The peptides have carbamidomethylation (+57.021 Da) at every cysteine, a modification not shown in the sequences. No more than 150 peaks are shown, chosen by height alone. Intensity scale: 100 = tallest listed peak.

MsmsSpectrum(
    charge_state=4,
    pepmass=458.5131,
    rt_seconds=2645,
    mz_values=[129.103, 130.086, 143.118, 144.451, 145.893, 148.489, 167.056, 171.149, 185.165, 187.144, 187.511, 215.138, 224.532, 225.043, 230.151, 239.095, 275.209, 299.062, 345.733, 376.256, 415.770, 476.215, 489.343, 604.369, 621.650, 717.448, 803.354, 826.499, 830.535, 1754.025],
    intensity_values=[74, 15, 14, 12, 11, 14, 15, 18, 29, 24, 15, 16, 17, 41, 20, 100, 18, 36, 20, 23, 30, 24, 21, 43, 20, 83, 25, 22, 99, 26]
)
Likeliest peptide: KMSEPTEVVILDITKK [firm, 99%]
Share of listed intensity explained: 56%
Source protein: Dynein axonemal intermediate chain 2 (DNAI2, Q9GZS0)
Protein's organism: Homo sapiens
Precursor neutral mass: 1830.023 Da
Order taken from the database: K1-E4, P5-E7
Interpreted peaks: 830.54 y7, 717.45 y6, 129.10 y1-H2O, 604.37 y5, 415.77 y7++, 803.35 b7, 476.22 b4, 187.14 internal IT-CO, 376.26 y3, 489.34 y4, 230.15 internal TK, 275.21 y2, 215.14 internal IT, 130.09 y1-NH3

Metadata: Biological source: Homo sapiens. The digesting enzyme was trypsin. The fragmentation method was HCD.